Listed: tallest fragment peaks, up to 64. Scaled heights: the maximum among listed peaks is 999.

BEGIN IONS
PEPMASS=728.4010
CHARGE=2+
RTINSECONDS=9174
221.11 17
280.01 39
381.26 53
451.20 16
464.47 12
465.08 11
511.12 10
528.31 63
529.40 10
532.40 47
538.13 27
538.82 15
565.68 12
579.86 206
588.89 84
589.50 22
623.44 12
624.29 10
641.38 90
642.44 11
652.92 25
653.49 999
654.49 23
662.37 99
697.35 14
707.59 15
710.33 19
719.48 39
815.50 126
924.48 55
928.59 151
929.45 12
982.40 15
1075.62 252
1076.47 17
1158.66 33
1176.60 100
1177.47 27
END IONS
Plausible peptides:
1) (tmtpro)-NLPWLFTFN (prob. 0.99)
Modified residues: a TMTpro tag on the N-terminus
Elemental formula: C66[13C]7H103N13[15N]2O16
Error: -0.6 ppm
Intensity explained: 40%
Bond coverage: 5 of 8
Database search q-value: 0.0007
Organism: Mus musculus
Observed mass: 1454.787 Da
Peak annotations: 280.01: y2 | 381.26: y3 | 528.31: y4 | 529.40: y4 iso1 | 532.40: b2 | 641.38: y5 | 642.44: y5 iso1 | 719.48: p-H2O++ | 815.50: b4 | 924.48: y7 | 928.59: b5 | 929.45: b5 iso1 | 1075.62: b6 | 1076.47: b6 iso1 | 1158.66: b7-H2O | 1176.60: b7 | 1177.47: b7 iso1

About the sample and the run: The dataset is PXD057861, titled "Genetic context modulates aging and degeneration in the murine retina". Sample origin: Mus musculus. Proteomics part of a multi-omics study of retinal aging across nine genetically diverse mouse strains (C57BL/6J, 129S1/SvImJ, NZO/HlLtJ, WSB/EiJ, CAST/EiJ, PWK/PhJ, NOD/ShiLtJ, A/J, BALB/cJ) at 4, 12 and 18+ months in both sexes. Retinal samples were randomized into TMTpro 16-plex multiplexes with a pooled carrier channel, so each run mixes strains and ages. Sample conditions: material: retina; mixed conditions: nine mouse strains at 4, 12 and 18 months, both sexes, plus pooled carrier channel. Peptides were produced with trypsin as the protease. Spectra were recorded on Orbitrap Eclipse using CID fragmentation. The fragment scans are low resolution (about ±0.5 m/z).